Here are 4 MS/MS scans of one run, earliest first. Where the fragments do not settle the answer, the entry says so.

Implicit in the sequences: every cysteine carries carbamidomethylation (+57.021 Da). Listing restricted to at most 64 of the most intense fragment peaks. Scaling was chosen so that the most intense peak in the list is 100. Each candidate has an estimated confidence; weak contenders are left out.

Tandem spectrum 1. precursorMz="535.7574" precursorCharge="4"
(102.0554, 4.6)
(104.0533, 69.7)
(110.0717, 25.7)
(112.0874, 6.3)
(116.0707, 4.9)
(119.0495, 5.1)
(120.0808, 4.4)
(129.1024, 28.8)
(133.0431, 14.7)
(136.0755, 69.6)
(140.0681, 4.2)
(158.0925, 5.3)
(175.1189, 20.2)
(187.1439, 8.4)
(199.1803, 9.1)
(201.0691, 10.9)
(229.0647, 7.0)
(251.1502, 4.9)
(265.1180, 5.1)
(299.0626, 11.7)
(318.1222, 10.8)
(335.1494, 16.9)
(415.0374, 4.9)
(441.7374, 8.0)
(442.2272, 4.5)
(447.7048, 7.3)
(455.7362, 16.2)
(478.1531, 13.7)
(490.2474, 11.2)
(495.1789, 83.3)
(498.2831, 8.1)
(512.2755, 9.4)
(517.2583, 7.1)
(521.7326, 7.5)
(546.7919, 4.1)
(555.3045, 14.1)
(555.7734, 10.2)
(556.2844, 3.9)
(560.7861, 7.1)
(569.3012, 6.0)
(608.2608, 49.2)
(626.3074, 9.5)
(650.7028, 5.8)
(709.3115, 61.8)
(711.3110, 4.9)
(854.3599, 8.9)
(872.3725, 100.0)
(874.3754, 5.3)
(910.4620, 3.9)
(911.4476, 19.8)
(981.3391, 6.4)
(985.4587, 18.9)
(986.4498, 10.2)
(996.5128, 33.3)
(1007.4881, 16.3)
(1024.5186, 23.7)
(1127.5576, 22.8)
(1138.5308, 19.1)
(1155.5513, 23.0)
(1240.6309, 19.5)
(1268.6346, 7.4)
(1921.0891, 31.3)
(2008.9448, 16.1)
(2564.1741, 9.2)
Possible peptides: {"MNGTCRKGHLLYTLCCR": 0.50, "MNGTCRKGHLIYTLCCR": 0.50}
Measured neutral mass: 2139.000 Da
Peak identities, assuming the first: 872.3725 (y6); 495.1789 (y3); 104.0533 (imm M); 136.0755 (imm Y); 709.3115 (y5); 608.2608 (y4); 110.0717 (imm H); 1155.5513 (b10); 1127.5576 (a10); 175.1189 (y1); 1240.6309 (a11); 1138.5308 (b10-NH3); 985.4587 (y7); 335.1494 (y2); 2008.9448 (y16); 133.0431 (imm C(cam)); 478.1531 (y3-NH3); 318.1222 (y2-NH3); 626.3074 (b11-NH3 2+); 854.3599 (y6-H2O); 521.7326 (b9 2+); 1268.6346 (b11); 229.0647 (b2-NH3); 112.0874 (imm R-NH3); 158.0925 (y1-NH3); 265.1180 (internal YT); 251.1502 (internal HL)

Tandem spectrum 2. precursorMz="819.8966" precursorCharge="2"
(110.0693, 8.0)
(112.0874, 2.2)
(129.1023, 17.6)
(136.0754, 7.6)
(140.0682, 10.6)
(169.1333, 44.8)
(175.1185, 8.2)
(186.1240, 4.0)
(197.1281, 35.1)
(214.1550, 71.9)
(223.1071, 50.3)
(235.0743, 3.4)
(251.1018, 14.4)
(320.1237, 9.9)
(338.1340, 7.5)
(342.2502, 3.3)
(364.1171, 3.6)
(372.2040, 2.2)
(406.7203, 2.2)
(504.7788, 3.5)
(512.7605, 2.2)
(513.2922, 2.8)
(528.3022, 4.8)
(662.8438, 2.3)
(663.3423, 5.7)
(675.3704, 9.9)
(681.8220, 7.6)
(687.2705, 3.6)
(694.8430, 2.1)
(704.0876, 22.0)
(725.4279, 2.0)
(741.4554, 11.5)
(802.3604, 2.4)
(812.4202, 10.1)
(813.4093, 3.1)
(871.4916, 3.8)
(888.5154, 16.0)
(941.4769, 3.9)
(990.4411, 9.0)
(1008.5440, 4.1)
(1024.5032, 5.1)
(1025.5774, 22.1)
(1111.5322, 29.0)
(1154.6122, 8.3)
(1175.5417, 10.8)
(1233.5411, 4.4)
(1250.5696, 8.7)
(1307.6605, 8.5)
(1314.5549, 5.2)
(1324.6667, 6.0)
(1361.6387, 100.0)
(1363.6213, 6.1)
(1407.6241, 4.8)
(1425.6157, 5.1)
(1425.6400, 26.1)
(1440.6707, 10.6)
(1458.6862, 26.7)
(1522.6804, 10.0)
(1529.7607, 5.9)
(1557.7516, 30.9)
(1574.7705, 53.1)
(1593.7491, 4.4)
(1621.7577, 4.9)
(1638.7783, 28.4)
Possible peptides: {"SYSM[Oxidation]EHFRWGKPV-[Amidated]": 0.99}
Error: +0.8 ppm
Bond coverage: 9 of 12
Taxon: Mus musculus
Measured neutral mass: 1637.779 Da
Peak identities: 1361.6387 (b11-CH4SO); 214.1550 (y2); 223.1071 (a2); 1638.7783 (prec); 1458.6862 (b12-CH4SO); 1425.6400 (b11); 1025.5774 (y8); 888.5154 (y7); 251.1018 (b2); 741.4554 (y6); 1522.6804 (b12); 320.1237 (b3-H2O); 990.4411 (b8-CH4SO); 1154.6122 (y9); 110.0693 (imm H); 136.0754 (imm Y); 338.1340 (b3); 1407.6241 (b11-H2O); 528.3022 (internal RWGK); 1233.5411 (b10-CH4SO); 1008.5440 (y8-NH3); 871.4916 (y7-NH3); 687.2705 (b6-CH4SO); 364.1171 (internal SM[Oxidation]E); 504.7788 (y8-NH3 2+); 342.2502 (y3); 513.2922 (y8 2+); 662.8438 (y11-CH4SO 2+); 372.2040 (internal WGK); 112.0874 (imm R-NH3); 694.8430 (y11 2+)

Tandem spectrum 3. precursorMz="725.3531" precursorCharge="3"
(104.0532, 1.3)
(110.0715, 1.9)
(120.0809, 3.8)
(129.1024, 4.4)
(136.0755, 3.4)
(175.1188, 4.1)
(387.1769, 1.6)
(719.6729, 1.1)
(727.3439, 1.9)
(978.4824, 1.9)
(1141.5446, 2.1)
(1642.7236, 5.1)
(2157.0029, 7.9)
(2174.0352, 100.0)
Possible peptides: {"RCNRGELFYGTCAGPFLR": 0.90}
Error: +3.0 ppm
Bond coverage: 5 of 17
Measured neutral mass: 2173.037 Da
Peak identities: 2174.0352 (prec); 1642.7236 (b14); 175.1188 (y1); 120.0809 (imm F); 136.0755 (imm Y); 1141.5446 (y10); 978.4824 (y9); 387.1769 (b6 2+); 719.6729 (prec-NH3 3+)

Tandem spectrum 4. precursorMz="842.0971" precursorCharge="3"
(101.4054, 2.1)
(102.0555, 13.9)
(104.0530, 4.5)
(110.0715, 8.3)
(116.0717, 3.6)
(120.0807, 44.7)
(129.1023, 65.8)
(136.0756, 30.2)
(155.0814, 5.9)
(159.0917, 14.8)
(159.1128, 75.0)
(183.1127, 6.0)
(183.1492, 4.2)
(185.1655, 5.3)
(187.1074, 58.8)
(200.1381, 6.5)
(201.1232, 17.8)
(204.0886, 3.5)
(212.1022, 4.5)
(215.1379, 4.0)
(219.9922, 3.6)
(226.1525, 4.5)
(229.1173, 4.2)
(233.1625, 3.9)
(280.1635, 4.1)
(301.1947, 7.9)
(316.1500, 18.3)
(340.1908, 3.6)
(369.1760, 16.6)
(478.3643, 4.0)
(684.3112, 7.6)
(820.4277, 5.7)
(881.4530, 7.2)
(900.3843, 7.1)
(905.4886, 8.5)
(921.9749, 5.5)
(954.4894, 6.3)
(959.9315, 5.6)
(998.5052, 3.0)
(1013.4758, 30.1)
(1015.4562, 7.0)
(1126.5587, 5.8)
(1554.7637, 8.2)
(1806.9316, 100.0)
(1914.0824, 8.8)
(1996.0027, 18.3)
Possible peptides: {"SVEVDSTPGVDLAKILSEMRSQY": 0.90}
Error: +6.7 ppm
Bond coverage: 8 of 22
Taxon: Mus musculus
Measured neutral mass: 2523.269 Da
Peak identities: 1806.9316 (y16); 159.1128 (a2); 187.1074 (b2); 136.0756 (imm Y); 1013.4758 (y8); 316.1500 (b3); 201.1232 (internal LS); 369.1760 (internal PGVD); 102.0555 (imm E); 684.3112 (y5); 900.3843 (y7); 200.1381 (internal AK); 954.4894 (y17 2+); 183.1127 (internal LS-H2O); 155.0814 (internal PG); 1126.5587 (y9); 104.0530 (imm M); 229.1173 (internal VE)

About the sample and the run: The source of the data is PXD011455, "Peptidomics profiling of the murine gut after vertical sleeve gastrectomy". The biological material was derived from Mus musculus. The study asks whether raised plasma GLP-1 and PYY after bariatric surgery come from changes in gut hormone production. Peptides were profiled in stomach, intestinal regions and pancreas of mice after vertical sleeve gastrectomy or sham surgery. Sample conditions: extract: 80% acetonitrile supernatant, HLB solid phase extraction, reduced and alkylated peptides. The spectra come from peptides that were not subjected to protease digestion. Data acquired on Q Exactive.